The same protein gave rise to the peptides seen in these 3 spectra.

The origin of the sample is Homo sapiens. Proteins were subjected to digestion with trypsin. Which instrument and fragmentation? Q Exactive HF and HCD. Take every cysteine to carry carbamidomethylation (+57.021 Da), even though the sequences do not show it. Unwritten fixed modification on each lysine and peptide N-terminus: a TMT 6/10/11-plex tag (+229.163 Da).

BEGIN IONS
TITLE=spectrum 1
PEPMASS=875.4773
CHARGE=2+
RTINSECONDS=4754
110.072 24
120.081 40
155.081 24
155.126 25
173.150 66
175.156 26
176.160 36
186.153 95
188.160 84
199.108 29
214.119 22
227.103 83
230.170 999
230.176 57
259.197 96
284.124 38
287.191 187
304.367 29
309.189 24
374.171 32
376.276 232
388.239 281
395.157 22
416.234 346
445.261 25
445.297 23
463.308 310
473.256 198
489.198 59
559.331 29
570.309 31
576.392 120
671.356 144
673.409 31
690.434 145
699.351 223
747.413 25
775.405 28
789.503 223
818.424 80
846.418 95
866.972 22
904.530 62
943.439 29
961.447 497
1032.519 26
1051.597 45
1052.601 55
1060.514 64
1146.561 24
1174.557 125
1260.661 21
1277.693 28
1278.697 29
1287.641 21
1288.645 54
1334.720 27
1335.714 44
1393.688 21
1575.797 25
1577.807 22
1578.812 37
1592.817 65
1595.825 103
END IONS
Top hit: GEGPEFDVNLSK (0.99)
Peak labels: imm(F) 120.081, internal GP 155.081, internal PE-CO 199.108, internal VN 214.119, internal PE 227.103, intact tag 230.170, a1 259.197, internal EGP 284.124, b1 287.191, internal PEF 374.171, y1 376.276, a2 388.239, b2 416.234, a3 445.261, y2-H2O 445.297, y2 463.308, b3 473.256, internal PEFD 489.198, b4 570.309, y3 576.392, a5 671.356, y4-NH3 673.409, y4 690.434, b5 699.351, y5 789.503, a6 818.424, b6 846.418, y6 904.530, b7-H2O 943.439, b7 961.447, a8 1032.519, y7 1051.597, y7 M+1 1052.601, b8 1060.514, a9 1146.561, b9 1174.557, y9-NH3 1260.661, y9 1277.693, y9 M+1 1278.697, b10 1287.641, y10 1334.720

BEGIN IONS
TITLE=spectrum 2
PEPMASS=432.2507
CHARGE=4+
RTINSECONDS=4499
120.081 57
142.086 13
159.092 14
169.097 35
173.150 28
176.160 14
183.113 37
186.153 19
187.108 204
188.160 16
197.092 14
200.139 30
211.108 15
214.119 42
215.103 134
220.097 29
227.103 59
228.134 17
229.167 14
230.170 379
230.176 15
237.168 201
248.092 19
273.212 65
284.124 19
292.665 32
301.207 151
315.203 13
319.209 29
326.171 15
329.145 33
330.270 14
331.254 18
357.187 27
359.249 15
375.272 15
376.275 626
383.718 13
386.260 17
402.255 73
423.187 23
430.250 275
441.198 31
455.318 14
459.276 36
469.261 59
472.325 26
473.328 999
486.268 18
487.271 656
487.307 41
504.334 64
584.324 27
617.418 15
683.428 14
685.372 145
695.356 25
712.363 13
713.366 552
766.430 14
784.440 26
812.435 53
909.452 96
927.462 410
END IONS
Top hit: AEGPEVDVNLPK (0.99)
Peak labels: internal VD-CO 187.108, internal NL-CO 200.139, internal VN 214.119, internal VD 215.103, internal PE 227.103, internal NL 228.134, intact tag 230.170, y2++ 237.168, a1 273.212, internal EGP 284.124, b1 301.207, internal PEV 326.171, internal DVN 329.145, y1-NH3 359.249, y1 376.275, a2 402.255, b2 430.250, internal PEVD 441.198, y2-H2O 455.318, a3 459.276, b3-H2O 469.261, y2 473.328, b3 487.271, b4 584.324, y4-NH3 683.428, a5 685.372, b5-H2O 695.356, b5 713.366, a6 784.440, b6 812.435, b7-H2O 909.452, b7 927.462

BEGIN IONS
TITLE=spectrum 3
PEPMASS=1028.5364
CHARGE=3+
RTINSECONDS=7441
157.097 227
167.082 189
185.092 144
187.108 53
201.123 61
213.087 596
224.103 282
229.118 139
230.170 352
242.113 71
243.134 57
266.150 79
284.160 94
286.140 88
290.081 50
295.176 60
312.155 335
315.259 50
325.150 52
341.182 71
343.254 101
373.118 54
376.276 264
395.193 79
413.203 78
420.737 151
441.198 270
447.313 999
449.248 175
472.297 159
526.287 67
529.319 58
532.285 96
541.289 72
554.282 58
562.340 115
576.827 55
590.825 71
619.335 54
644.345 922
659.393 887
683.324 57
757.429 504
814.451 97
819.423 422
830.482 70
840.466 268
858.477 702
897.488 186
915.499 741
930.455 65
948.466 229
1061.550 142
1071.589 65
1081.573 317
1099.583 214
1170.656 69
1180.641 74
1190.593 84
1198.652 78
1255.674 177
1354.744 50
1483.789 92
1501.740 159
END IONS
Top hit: LEGDLTGPSVGVEVPDVELECPDAK (0.99)
Peak labels: internal VG 157.097, internal PS-H2O 167.082, internal PS 185.092, internal SV 187.108, internal DL-CO 201.123, internal PD 213.087, internal GPS-H2O 224.103, internal DL 229.118, intact tag 230.170, internal GPS 242.113, internal EL 243.134, internal PSV-H2O 266.150, internal PSV 284.160, internal GDL 286.140, internal EC 290.081, internal VPD 312.155, a1 315.259, internal GPSV 341.182, b1 343.254, internal CPD 373.118, y1 376.276, internal EVPD 441.198, y2 447.313, b2 472.297, b3 529.319, internal PDVEL 554.282, y3 562.340, b4 644.345, y4 659.393, internal PDVELE 683.324, b5 757.429, y5 819.423, a6 830.482, b6-H2O 840.466, b6 858.477, b7-H2O 897.488, b7 915.499, y6-H2O 930.455, y6 948.466, y7 1061.550, a9 1071.589, b9-H2O 1081.573, b9 1099.583, a10 1170.656, b10-H2O 1180.641, y8 1190.593, b10 1198.652, b11 1255.674, b12 1354.744, b13 1483.789, y11 1501.740

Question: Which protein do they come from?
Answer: Neuroblast differentiation-associated protein AHNAK (AHNAK, Q09666).